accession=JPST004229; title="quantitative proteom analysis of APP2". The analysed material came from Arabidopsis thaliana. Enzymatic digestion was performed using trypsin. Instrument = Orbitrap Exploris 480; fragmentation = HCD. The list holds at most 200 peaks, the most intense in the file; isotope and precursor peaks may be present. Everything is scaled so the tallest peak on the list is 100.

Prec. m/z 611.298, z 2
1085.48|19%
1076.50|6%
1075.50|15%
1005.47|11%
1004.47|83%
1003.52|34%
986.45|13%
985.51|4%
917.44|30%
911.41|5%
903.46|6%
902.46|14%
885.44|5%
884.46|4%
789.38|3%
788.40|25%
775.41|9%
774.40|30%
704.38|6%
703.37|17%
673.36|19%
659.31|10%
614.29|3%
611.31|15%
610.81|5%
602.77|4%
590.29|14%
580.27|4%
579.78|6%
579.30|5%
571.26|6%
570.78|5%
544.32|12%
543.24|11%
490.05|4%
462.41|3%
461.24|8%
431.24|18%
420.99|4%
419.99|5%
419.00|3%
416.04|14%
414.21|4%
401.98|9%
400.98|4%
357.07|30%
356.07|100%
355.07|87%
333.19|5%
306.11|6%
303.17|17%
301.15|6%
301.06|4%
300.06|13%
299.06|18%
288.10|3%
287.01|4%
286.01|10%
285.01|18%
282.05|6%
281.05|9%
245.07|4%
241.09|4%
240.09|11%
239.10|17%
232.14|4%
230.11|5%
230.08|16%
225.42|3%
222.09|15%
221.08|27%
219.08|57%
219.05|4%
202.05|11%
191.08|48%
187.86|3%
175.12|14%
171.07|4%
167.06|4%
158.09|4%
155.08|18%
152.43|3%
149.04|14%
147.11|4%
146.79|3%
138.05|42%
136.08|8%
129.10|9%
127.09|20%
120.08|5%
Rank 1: AM(+15.99)TQALEQTGR, probability 0.99
PTMs: oxidation on M2
Molecular formula: C48H84N16O19S
Explained intensity: 25%
Bonds covered: 9 of 10
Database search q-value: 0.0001
Interpreted peaks: 155.08 b2-CH4SO | 158.09 y1-NH3 | 175.12 y1 | 191.08 a2 | 219.08 b2 | 232.14 y2 | 301.15 internal TQA | 333.19 y3 | 461.24 y4 | 579.30 precursor-CH4SO++ | 590.29 y5 | 614.29 b6-H2O | 703.37 y6 | 704.38 y6 isotope | 774.40 y7 | 775.41 y7 isotope | 884.46 y8-H2O | 885.44 y8-NH3 | 902.46 y8 | 903.46 y8 isotope | 985.51 y9-H2O | 1003.52 y9
Further peaks fit a co-eluting peptide: M(+15.99)ASEDEIQGAR, 2+, precursor 611.77. Ions: 303.17 y3 | 306.11 b3 | 431.24 y4 | 544.32 y5 | 673.36 y6 | 917.44 y8 | 1004.47 y9 | 1075.50 y10